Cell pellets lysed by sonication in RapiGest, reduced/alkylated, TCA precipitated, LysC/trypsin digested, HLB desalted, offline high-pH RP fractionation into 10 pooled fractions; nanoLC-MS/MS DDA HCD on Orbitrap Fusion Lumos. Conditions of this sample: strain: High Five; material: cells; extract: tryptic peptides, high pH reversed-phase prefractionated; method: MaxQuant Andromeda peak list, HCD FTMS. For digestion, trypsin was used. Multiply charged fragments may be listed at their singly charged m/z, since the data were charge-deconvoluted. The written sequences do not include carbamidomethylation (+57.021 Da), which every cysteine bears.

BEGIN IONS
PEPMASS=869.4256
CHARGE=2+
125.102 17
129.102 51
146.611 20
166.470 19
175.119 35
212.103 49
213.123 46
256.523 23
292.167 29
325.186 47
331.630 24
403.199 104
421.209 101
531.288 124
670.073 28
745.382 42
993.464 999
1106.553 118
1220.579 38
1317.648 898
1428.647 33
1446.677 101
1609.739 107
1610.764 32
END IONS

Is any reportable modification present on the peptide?
No, nothing to report.

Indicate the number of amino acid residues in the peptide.
Number of residues: 14.

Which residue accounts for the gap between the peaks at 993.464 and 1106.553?
Delta = 113.089; match: leucine or isoleucine (L/I) (residue mass 113.084).

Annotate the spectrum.
175.119	y(1)
212.103	int(PN)
292.167	b(2)
325.186	int(PNI)
403.199	b(3)-H2O
421.209	b(3)
531.288	y(4)
745.382	b(6)
993.464	y(8)
1106.553	y(9)
1220.579	y(10)
1317.648	y(11)
1428.647	y(12)-H2O
1446.677	y(12)
1609.739	y(13)

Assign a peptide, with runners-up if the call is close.
KYEPNIPSYDNIER (confidence 99%)